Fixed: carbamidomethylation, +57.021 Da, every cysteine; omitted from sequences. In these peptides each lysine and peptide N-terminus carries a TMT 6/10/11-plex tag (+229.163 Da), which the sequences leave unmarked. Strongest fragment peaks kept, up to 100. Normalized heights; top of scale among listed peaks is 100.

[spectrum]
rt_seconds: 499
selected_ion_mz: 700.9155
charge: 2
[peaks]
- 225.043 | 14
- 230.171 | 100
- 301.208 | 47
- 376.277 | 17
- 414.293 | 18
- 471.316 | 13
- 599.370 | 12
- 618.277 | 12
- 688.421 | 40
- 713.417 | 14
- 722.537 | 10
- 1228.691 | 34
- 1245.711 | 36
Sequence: ALGQNPTNK
Estimated confidence: confident, 99%
Close rivals: none found
Molecular formula: C55[13C]8H107N15[15N]2O18; Calculated mass: 1399.8189 Da; Error: -1.8 ppm; Share of listed intensity explained: 71%; Residues whose order the peaks leave open: P6-N8
Peak assignments: 230.171 (intact tag); 301.208 (b1); 376.277 (y1); 414.293 (b2); 471.316 (b3); 599.370 (b4); 688.421 (y4); 713.417 (b5)

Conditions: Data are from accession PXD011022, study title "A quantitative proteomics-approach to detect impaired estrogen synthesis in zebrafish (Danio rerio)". Sample organism: Danio rerio. Sample details: material: testis; time: 21 days exposure. The digesting enzyme was trypsin. The instrument used was Q Exactive.